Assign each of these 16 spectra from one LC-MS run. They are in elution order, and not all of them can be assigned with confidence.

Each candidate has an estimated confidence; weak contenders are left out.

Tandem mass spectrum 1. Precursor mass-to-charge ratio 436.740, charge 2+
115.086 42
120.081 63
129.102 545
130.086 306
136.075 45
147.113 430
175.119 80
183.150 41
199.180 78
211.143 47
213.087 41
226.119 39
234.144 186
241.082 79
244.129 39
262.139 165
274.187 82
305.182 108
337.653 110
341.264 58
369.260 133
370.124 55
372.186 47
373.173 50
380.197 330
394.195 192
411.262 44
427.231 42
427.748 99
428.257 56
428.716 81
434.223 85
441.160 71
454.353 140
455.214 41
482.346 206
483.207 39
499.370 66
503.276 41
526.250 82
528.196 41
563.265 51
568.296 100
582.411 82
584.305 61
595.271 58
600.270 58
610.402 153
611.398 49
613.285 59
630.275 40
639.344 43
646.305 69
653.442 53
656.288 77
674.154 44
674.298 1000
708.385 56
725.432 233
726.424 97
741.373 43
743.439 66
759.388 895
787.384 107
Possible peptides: {"LIT[Dehydrated]EEASK": 0.85}
Residues the ladder does not order: none
Fragment matches: y1-H2O at 129.102, y1-NH3 at 130.086, y1 at 147.113, a2 at 199.180, y2 at 234.144, y3 at 305.182, y7^2 at 380.197, y4 at 434.223, internal IT[Dehydrated]EE at 455.214, y5 at 563.265, b5 at 568.296, y6 at 646.305, y7-H2O at 741.373, y7 at 759.388

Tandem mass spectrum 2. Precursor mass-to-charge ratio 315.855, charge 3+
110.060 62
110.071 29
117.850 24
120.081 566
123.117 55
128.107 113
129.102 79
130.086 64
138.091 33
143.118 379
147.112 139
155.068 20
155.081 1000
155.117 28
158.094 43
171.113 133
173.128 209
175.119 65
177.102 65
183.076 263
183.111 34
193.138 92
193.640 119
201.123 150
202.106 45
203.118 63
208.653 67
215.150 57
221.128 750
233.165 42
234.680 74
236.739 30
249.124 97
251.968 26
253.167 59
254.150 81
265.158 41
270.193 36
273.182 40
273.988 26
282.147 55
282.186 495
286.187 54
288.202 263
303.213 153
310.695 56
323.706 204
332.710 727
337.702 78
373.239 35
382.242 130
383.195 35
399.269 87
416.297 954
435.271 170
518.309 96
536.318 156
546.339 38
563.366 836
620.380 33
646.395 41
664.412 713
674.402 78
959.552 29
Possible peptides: {"[Glu->pyro-Glu]-EAVTFLRK": 0.75}
Fragment matches: immonium F at 120.081, y1-H2O at 129.102, y1-NH3 at 130.086, internal AV-CO at 143.118, y1 at 147.112, a2 at 155.081, internal AV at 171.113, internal VT-CO at 173.128, b2 at 183.076, internal VT-H2O at 183.111, internal VT at 201.123, y3^2 at 208.653, internal TF-CO at 221.128, internal TF at 249.124, a3 at 254.150, internal LR at 270.193, b3 at 282.147, y4^2 at 282.186, y2-NH3 at 286.187, y2 at 303.213, y5-H2O^2 at 323.706, y5^2 at 332.710, y6-H2O^2 at 373.239, y6^2 at 382.242, b4 at 383.195, y3-NH3 at 399.269, y3 at 416.297, internal TFLR at 518.309, y4-NH3 at 546.339, y4 at 563.366, y5 at 664.412

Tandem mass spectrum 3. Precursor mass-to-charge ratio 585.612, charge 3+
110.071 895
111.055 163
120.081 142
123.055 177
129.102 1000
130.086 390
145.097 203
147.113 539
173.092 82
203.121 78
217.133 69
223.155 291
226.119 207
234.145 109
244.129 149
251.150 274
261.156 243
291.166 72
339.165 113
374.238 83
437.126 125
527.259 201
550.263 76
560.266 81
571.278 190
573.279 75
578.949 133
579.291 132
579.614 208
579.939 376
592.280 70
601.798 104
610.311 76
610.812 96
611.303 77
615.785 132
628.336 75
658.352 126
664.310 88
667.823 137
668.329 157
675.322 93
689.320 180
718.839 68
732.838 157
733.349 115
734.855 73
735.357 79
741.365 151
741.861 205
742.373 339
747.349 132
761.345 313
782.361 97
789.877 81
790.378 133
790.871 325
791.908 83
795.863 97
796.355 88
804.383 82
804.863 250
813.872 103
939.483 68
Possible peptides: {"[Carbamyl]-SRGVEAARDNMFSGSK": 0.70}
Fragment matches: immonium F at 120.081, y1-H2O at 129.102, y1-NH3 at 130.086, y1 at 147.113, y2 at 234.145, y3 at 291.166, b10^2 at 550.263, precursor-H2O^3 at 579.614, precursor-NH3^3 at 579.939, y11^2 at 592.280, b11^2 at 615.785, b12^2 at 689.320, b13^2 at 732.838, b14^2 at 761.345, b15-H2O^2 at 795.863, b15-NH3^2 at 796.355, y15-NH3^2 at 804.383, b15^2 at 804.863

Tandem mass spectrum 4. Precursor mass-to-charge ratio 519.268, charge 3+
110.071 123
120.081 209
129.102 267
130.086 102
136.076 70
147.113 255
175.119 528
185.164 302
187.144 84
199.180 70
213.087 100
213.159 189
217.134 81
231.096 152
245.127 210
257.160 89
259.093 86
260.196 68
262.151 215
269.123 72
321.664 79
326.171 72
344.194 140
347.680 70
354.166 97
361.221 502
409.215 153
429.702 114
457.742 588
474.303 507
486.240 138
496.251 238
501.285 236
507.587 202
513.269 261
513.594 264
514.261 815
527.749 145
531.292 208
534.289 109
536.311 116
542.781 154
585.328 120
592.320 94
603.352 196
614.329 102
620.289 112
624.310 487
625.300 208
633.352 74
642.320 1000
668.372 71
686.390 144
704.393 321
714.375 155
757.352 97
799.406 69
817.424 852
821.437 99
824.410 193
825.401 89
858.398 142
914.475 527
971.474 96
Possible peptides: unidentified

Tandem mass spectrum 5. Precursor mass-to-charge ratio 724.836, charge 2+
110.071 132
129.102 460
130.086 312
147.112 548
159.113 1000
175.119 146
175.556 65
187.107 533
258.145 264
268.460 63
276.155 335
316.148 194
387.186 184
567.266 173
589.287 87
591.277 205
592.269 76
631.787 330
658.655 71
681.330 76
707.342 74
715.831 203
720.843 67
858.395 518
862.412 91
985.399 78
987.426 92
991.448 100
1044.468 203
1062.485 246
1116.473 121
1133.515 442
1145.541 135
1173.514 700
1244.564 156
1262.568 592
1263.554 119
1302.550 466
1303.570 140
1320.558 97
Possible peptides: {"SVEAAERDWEEK": 0.99}
Residues the ladder does not order: R7-D8
Fragment matches: y1-H2O at 129.102, y1-NH3 at 130.086, y1 at 147.112, a2 at 159.113, b2 at 187.107, y2-H2O at 258.145, y2 at 276.155, b3 at 316.148, b4 at 387.186, y9^2 at 567.266, y4 at 591.277, y10^2 at 631.787, y11^2 at 681.330, precursor-H2O^2 at 715.831, b8 at 858.395, y6 at 862.412, y7 at 991.448, b9 at 1044.468, y8 at 1062.485, y9 at 1133.515, b10 at 1173.514, y10-H2O at 1244.564, y10 at 1262.568, b11 at 1302.550

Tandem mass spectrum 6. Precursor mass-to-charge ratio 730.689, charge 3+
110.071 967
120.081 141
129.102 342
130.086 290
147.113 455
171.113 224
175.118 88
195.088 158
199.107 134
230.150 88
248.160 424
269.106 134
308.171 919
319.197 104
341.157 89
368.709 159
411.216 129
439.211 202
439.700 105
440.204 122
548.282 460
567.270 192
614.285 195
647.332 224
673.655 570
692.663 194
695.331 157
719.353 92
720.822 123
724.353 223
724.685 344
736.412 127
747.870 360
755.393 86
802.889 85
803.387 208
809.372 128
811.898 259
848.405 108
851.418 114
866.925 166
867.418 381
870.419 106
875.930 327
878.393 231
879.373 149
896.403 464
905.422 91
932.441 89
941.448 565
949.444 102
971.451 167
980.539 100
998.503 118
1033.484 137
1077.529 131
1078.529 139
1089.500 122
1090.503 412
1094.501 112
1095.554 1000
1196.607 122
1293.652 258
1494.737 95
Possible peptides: not identified

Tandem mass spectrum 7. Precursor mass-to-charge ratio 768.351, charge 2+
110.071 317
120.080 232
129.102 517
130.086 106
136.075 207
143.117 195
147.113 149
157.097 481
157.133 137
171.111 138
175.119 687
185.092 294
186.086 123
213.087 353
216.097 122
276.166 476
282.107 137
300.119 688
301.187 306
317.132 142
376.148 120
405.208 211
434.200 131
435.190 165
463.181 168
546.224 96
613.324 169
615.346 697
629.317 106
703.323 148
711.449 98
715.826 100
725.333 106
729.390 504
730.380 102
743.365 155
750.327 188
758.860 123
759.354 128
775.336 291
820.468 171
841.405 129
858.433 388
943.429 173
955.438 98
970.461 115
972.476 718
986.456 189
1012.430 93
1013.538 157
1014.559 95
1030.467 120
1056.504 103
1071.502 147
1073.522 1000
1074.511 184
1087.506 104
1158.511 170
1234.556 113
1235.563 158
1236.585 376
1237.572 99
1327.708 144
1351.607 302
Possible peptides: not identified

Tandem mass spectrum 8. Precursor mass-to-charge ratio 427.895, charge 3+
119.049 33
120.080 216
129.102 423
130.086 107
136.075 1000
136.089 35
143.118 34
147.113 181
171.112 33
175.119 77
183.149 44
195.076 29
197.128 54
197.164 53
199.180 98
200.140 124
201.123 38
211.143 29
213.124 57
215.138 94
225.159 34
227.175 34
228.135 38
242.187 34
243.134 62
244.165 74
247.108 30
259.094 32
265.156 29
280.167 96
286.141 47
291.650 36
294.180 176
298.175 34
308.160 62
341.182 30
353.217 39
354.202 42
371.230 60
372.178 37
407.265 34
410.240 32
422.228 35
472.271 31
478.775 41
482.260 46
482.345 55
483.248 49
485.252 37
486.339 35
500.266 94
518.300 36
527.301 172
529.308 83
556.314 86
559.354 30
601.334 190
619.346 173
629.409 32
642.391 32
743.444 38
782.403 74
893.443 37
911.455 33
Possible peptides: {"KLEEYET[Dehydrated]LFK": 0.65, "KLEEYE[Dehydrated]TLFK": 0.25}
Fragment matches for the first candidate: immonium F at 120.080, y1-H2O at 129.102, y1-NH3 at 130.086, immonium Y at 136.075, y1 at 147.113, internal T[Dehydrated]L at 197.128, internal LE-CO at 215.138, b2-NH3 at 225.159, b2 at 242.187, internal LE at 243.134, internal EE at 259.094, y2 at 294.180, b3-H2O at 353.217, b3-NH3 at 354.202, b3 at 371.230, internal LEE at 372.178, y3 at 407.265, b4-H2O at 482.260, b4-NH3 at 483.248, b4 at 500.266, y5-H2O at 601.334, y5 at 619.346, y6 at 782.403, y7-H2O at 893.443, y7 at 911.455

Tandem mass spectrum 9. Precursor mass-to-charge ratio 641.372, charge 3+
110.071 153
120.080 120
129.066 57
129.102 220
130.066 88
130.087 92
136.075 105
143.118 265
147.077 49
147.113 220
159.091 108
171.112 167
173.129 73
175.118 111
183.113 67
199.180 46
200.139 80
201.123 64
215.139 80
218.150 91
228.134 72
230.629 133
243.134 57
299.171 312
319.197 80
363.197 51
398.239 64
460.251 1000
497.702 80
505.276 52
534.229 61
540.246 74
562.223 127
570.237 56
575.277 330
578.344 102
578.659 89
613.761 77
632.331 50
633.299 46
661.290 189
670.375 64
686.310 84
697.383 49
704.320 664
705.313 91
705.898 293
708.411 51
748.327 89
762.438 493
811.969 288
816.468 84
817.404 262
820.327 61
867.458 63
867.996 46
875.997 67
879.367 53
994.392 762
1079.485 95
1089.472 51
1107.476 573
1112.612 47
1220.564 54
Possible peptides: {"GLQVIAARPAQPTLWTAK at M+1": 0.99}
Residues the ladder does not order: G1-L2, A7-R8, P9-Q11, P12-L14
Fragment matches: y1-H2O at 129.102, y1-NH3 at 130.087, a2 at 143.118, y1 at 147.113, immonium W at 159.091, b2 at 171.112, y2-H2O at 200.139, y2-NH3 at 201.123, y2 at 218.150, b3 at 299.171, y3 at 319.197, b4 at 398.239, y4 at 505.276, y12^2 at 670.375, y13-NH3^2 at 697.383, y13^2 at 705.898, y14^2 at 762.438, y15^2 at 811.969, y7 at 816.468, y16^2 at 875.997, y10 at 1112.612

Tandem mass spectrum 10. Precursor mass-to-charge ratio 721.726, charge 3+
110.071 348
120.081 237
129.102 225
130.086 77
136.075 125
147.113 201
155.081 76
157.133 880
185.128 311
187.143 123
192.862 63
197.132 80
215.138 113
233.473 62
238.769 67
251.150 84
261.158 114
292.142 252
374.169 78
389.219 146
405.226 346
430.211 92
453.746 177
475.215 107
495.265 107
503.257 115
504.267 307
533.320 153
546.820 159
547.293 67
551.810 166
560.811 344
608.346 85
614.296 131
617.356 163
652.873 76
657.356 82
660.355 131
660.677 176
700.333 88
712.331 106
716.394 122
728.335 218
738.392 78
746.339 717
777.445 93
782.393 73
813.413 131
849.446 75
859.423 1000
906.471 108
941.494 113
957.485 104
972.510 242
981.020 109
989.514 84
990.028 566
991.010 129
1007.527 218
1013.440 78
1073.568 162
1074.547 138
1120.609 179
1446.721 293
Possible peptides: {"ALPGHLKPFETLLS[Formyl]QNQGGK": 0.90}
Residues the ladder does not order: A1-L2, G4-K7, P8-E10, S14-Q15
Fragment matches: immonium H at 110.071, immonium F at 120.081, y1-H2O at 129.102, y1-NH3 at 130.086, y1 at 147.113, internal PG at 155.081, a2 at 157.133, b2 at 185.128, internal TL-CO at 187.143, internal TL at 215.138, internal HL at 251.150, y3 at 261.158, internal PGH at 292.142, internal PFE at 374.169, y4 at 389.219, internal LPGH at 405.226, y8^2 at 430.211, internal PFET at 475.215, y5 at 503.257, internal PGHLK at 533.320, y6-NH3 at 614.296, b12^2 at 652.873, y7-H2O at 728.335, y7 at 746.339, y8 at 859.423, y17^2 at 941.494, y9 at 972.510, y18-H2O^2 at 981.020, y18^2 at 990.028, y10 at 1073.568, y13 at 1446.721

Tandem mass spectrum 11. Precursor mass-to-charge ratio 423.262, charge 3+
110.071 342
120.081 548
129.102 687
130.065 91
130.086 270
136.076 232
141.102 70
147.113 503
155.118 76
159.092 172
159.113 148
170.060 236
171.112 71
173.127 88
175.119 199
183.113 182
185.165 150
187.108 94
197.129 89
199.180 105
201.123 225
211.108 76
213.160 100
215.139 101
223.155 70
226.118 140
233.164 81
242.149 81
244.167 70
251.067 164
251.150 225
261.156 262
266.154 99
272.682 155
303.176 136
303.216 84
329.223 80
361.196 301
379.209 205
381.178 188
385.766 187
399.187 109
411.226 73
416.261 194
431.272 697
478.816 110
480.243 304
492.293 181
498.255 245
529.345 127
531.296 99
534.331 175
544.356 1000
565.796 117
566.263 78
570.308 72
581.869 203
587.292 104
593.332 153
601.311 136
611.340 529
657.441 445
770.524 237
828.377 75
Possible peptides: {"D[Dehydrated]LTSVLILQRK": 0.85}
Residues the ladder does not order: D1-L2
Fragment matches: y1-H2O at 129.102, y1-NH3 at 130.086, y1 at 147.113, internal SV-CO at 159.113, a2 at 183.113, internal VL-CO at 185.165, internal SV at 187.108, internal LT-H2O at 197.129, b2 at 211.108, internal VL at 213.160, internal LT at 215.139, internal LQ at 242.149, y4^2 at 272.682, y2 at 303.216, y5^2 at 329.223, b4-H2O at 381.178, y6^2 at 385.766, b4 at 399.187, y3 at 431.272, y8^2 at 478.816, b5-H2O at 480.243, b5 at 498.255, y9^2 at 529.345, y4 at 544.356, b6-H2O at 593.332, b6 at 611.340, y5 at 657.441, y6 at 770.524

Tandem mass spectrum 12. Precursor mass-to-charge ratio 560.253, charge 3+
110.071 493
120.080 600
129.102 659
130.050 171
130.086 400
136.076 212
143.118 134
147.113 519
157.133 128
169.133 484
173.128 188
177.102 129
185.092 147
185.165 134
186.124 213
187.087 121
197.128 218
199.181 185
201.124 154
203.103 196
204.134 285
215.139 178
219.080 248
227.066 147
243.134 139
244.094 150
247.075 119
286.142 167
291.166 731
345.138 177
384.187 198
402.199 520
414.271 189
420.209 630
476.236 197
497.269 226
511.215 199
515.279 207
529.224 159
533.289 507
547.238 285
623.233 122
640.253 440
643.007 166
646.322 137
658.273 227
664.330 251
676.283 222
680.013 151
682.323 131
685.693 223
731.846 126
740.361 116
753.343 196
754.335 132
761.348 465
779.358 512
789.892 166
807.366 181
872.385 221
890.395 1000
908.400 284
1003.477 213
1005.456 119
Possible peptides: {"TTTNEELE[Dehydrated]DMLESGK": 0.30, "TTTNEELED[Dehydrated]MLESGK": 0.25, "TTTNEELEDMLE[Dehydrated]SGK": 0.25}
Fragment matches for the first candidate: y1-H2O at 129.102, y1-NH3 at 130.086, y1 at 147.113, b2-H2O at 185.092, y2-H2O at 186.124, b2 at 203.103, y2 at 204.134, internal EL-CO at 215.139, internal DM-CO at 219.080, internal E[Dehydrated]D at 227.066, internal EL at 243.134, internal NE at 244.094, internal DM at 247.075, b3-H2O at 286.142, y3 at 291.166, internal TNE at 345.138, y4-H2O at 402.199, y4 at 420.209, y5-H2O at 515.279, b5-H2O at 529.224, y5 at 533.289, b5 at 547.238, y6-H2O at 646.322, b6-H2O at 658.273, y6 at 664.330, b6 at 676.283, y7-H2O at 761.348, y7 at 779.358, y8-H2O at 872.385, y8 at 890.395, y9 at 1003.477

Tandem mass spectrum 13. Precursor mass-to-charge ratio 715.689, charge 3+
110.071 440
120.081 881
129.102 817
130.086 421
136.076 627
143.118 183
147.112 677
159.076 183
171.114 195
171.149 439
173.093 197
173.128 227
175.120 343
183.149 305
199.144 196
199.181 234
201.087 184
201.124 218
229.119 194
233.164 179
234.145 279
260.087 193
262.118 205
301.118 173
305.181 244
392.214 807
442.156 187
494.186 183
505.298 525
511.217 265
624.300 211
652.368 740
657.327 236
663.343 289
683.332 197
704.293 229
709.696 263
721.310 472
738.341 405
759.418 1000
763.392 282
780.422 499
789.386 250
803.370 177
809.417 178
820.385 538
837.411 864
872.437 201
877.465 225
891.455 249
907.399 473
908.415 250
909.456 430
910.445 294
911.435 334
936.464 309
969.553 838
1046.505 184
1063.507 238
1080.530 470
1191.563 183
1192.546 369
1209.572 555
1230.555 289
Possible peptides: {"LGE[Dehydrated]DNINVVEGNEQFISASK": 0.45, "LGED[Dehydrated]NINVVEGNEQFISASK": 0.40}
Fragment matches for the first candidate: immonium F at 120.081, y1-H2O at 129.102, y1-NH3 at 130.086, a2 at 143.118, y1 at 147.112, internal SA at 159.076, b2 at 171.114, internal VV-CO at 171.149, internal IS-CO at 173.128, internal VV at 199.144, internal IS at 201.124, internal VE at 229.119, y2 at 234.145, y3 at 305.181, y4 at 392.214, b5-NH3 at 494.186, y5 at 505.298, b5 at 511.217, b6 at 624.300, y6 at 652.368, b7-NH3 at 721.310, b7 at 738.341, y7-NH3 at 763.392, y7 at 780.422, y15-NH3^2 at 809.417, b8-NH3 at 820.385, b8 at 837.411, y8-H2O at 891.455, y8 at 909.456, y10-NH3 at 1063.507, y10 at 1080.530, y11-H2O at 1191.563, y11-NH3 at 1192.546, y11 at 1209.572

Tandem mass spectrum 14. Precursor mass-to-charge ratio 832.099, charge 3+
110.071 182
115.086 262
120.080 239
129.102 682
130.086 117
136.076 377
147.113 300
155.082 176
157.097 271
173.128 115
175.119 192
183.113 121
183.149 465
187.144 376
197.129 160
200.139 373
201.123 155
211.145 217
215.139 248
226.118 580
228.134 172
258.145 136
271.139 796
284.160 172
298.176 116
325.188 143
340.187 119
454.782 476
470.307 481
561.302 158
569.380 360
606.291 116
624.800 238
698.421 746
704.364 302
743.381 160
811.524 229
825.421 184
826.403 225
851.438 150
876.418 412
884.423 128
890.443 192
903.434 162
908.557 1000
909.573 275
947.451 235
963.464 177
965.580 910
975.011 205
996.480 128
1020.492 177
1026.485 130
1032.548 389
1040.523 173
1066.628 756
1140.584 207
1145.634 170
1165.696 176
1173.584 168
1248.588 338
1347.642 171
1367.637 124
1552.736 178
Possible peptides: {"TNGLRTDFDLDVISLKEEGLEK at M+2": 0.60}
Fragment matches: immonium F at 120.080, y1-H2O at 129.102, y1-NH3 at 130.086, y1 at 147.113, y2-H2O at 258.145, b11^2 at 624.800, precursor-H2O^3 at 825.421, b9 at 1020.492, y9 at 1032.548, y10 at 1145.634, b21^2 at 1173.584, b11 at 1248.588, b12 at 1347.642

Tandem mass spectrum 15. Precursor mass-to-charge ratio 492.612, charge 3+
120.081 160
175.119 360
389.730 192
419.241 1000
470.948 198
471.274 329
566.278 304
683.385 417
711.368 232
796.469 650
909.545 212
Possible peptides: {"QDRLLGLLM[Oxidation]PFR at M+1": 0.90}
Residues the ladder does not order: Q1-G6, P10-F11
Fragment matches: immonium F at 120.081, y1 at 175.119, b7-H2O^2 at 389.730, y3 at 419.241, precursor-CH4SO^3 at 470.948, y4 at 566.278, b6 at 683.385, b7 at 796.469, b8 at 909.545

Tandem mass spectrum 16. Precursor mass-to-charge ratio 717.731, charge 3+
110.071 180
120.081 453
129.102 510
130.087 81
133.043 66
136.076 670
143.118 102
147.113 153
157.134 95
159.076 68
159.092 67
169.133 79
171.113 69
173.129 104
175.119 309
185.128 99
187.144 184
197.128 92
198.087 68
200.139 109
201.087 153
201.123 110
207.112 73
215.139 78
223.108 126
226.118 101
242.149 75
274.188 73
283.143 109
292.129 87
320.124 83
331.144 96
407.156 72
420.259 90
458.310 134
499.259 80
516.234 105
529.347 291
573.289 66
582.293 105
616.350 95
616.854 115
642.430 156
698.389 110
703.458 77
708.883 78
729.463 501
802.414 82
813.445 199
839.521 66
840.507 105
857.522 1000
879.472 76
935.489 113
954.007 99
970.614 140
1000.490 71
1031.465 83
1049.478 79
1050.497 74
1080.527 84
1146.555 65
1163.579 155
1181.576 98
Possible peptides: {"QYKPVVYSN[Deamidated]TIQSLAAIVR": 0.80, "Q[Deamidated]YKPVVYSNTIQSLAAIVR": 0.05}
Fragment matches for the first candidate: immonium Y at 136.076, internal LA-CO at 157.134, internal PV-CO at 169.133, internal SL-CO at 173.129, y1 at 175.119, internal LA at 185.128, internal TI-CO at 187.144, internal PV at 197.128, internal SL at 201.123, internal TI at 215.139, internal IQ at 242.149, y2 at 274.188, b2 at 292.129, y8-H2O^2 at 420.259, y4 at 458.310, y5 at 529.347, b10-H2O^2 at 582.293, b5 at 616.350, y6 at 642.430, b6-NH3 at 698.389, y7 at 729.463, y8 at 857.522, y9 at 970.614, b9 at 1080.527, b10-H2O at 1163.579, b10 at 1181.576

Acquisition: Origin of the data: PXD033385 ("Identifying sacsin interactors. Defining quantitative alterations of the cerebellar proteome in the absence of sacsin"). Organisms in this study: Homo sapiens and Mus musculus. Conditions of this sample: strain: C57BL/6; material: cerebellum; genotype: Sacs knockout; extract: whole tissue lysate (8 M urea); method: Orbitrap Exploris 480. Proteins were digested with trypsin. The technique used to fragment the peptides was HCD.